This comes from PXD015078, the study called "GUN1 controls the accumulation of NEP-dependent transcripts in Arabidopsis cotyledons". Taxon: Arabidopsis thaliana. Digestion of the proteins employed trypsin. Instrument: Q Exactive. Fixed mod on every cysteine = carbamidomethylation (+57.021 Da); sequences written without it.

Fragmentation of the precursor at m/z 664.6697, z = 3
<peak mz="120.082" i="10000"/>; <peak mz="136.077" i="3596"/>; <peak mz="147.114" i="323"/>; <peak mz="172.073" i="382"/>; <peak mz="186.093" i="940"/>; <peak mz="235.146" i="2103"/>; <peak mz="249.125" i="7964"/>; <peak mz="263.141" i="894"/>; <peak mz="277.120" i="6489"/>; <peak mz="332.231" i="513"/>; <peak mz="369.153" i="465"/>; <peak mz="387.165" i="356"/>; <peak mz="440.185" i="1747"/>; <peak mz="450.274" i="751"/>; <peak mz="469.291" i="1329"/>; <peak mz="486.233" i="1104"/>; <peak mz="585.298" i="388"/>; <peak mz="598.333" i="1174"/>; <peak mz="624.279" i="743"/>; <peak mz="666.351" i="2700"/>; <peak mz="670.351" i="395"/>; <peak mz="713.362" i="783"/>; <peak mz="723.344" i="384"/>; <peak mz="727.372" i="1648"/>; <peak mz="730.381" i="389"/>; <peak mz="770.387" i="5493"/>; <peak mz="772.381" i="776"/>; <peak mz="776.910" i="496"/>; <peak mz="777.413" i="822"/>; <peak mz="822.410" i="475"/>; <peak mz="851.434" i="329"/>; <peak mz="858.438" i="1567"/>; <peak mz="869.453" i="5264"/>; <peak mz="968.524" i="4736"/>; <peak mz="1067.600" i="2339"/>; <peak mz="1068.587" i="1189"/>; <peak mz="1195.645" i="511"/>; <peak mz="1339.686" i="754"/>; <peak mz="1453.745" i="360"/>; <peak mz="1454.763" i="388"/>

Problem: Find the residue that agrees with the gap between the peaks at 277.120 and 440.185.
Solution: The peaks are 163.065 apart, matching tyrosine (Y) with residue mass 163.063.

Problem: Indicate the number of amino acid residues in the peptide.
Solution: Residue count: 18.

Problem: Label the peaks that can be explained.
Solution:
y1 +K	147.114
y3 +GK	332.231
y4 +H	469.291
y4 2+	235.146
y5 +E	598.333
y6 +D	713.362
y7 +G	770.387
y8 +V	869.453
y9 +V	968.524
y10 +V	1067.600
y11 +Q	1195.645
y13 +GS	1339.686
y13 2+	670.351
y14 +N	1453.745
y14 2+	727.372
y15 2+ +V	776.910
y16 2+ +Y	858.438
b2 +FE	277.120
b3 +Y	440.185
y8-H2O	851.434
a2	249.125
internal-NG	172.073
internal-YV	263.141
internal-NGSQ	387.165
Imm-F	120.082
Imm-Y	136.077
y15 2+ 13C	777.413

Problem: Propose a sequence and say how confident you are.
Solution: FEYVNGSQVVVGDEHGKK (confident, 99%)

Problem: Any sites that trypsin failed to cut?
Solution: 1 altogether: after K17.

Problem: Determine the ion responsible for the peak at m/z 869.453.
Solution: m/z 869.453 is labelled y8, which refers to the last 8 residues (VGDEHGKK), charge 1+.